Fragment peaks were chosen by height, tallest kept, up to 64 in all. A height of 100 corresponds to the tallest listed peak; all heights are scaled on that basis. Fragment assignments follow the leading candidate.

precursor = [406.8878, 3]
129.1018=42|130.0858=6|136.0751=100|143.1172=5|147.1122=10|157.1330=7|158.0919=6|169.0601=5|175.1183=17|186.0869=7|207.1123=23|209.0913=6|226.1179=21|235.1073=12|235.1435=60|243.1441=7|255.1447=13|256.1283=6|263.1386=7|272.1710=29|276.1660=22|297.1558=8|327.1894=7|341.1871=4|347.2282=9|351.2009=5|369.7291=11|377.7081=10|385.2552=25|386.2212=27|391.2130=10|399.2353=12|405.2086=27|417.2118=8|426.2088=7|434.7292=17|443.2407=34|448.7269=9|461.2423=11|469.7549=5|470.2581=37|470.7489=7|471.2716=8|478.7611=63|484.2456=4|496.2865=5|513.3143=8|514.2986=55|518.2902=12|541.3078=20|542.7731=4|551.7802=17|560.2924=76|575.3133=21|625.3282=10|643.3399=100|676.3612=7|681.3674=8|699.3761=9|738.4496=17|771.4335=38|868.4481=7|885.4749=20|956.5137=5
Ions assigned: 175.1183 y1, 272.1710 y2, 385.2552 y3, 514.2986 y4, 643.3399 y5, 771.4335 y6, 386.2212 y6²⁺, 885.4749 y7, 443.2407 y7²⁺, 956.5137 y8, 478.7611 y8²⁺, 560.2924 y9²⁺, 263.1386 b2, 158.0919 y1-NH3, 255.1447 y2-NH3, 496.2865 y4-H2O, 625.3282 y5-H2O, 377.7081 y6-NH3²⁺, 868.4481 y7-NH3, 434.7292 y7-NH3²⁺, 469.7549 y8-H2O²⁺, 551.7802 y9-NH3²⁺, 235.1435 a2, 186.0869 int AN, 207.1123 int YA-CO, 235.1073 int YA, 243.1441 int NK, 136.0751 immonium Y
Call: VYANKEELPR (very high)
Mods: none
Chemical formula: C54H87N15O17
Calculated mass: 1217.6404 Da
Cleavages seen: 9 of 9
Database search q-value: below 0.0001
Organism: [Clostridium] asparagiforme
Measured neutral mass: 1217.642 Da
Stretches of unproven order: none

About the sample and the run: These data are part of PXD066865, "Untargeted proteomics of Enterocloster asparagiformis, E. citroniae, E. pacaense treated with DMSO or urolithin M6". Sample conditions: material: cell lysate; treatment: vehicle (DMSO); time: 4 h. Cleavage enzyme: trypsin. Instrument used: Orbitrap Fusion.